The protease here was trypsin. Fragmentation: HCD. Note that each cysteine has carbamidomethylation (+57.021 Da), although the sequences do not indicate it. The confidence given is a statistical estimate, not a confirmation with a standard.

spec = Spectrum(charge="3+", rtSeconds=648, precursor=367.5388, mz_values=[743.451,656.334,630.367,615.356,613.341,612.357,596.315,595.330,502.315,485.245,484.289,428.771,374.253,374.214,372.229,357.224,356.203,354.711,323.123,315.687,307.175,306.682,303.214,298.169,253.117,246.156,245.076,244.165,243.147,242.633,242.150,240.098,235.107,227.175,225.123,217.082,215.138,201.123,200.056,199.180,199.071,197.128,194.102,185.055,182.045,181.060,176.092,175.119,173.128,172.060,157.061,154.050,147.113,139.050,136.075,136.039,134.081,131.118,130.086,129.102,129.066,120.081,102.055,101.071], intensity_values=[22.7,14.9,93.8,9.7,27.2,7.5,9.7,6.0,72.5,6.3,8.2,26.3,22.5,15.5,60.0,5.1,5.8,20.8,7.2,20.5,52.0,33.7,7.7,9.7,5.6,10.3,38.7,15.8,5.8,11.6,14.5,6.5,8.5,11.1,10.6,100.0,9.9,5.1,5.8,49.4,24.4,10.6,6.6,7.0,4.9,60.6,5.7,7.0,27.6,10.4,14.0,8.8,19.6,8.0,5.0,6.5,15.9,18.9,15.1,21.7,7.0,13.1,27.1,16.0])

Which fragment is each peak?
Imm-Q = 101.07; Imm-E = 102.06; y1-H2O = 129.10; y1-NH3 = 130.09; y1 = 147.11; internal LL-CO = 199.18; a2 = 217.08; internal LL = 227.18; internal LQ = 242.15; y4-NH3 2+ = 243.15; b2 = 245.08; y2 = 303.21; y5-NH3 2+ = 307.18; y5 2+ = 315.69; internal QAR = 356.20; y3-NH3 = 357.22; y6 2+ = 372.23; y3 = 374.25; y7 2+ = 428.77; y8-H2O 2+ = 484.29; y5-NH3 = 613.34; y5 = 630.37; y6 = 743.45

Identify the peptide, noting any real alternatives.
DELLQQARK (confident, 99%)

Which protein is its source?
E3 ubiquitin-protein ligase AMFR (AMFR, Q9UKV5), residues 587 to 595.